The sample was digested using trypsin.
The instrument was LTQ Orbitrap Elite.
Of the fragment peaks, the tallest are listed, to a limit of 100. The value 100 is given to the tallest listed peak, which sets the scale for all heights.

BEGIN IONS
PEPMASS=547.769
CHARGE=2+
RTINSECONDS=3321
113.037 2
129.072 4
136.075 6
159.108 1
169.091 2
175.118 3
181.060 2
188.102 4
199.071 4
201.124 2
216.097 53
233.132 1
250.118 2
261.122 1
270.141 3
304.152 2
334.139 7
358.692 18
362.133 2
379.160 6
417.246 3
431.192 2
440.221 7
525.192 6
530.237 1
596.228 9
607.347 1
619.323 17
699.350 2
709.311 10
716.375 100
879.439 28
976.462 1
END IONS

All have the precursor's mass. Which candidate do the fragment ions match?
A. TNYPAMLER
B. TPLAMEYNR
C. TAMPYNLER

Answer: A

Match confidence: confident
Peak labels: y6 at 716.375; b2 at 216.097; y7 at 879.439; y6++ at 358.692; y5 at 619.323; y7++ at 440.221; imm(Y) at 136.075; b3 at 379.160; b2-NH3 at 199.071; a2 at 188.102; y1 at 175.118; y3 at 417.246; y6-NH3 at 699.350; b3-NH3 at 362.133; y8-NH3 at 976.462; int YP at 261.122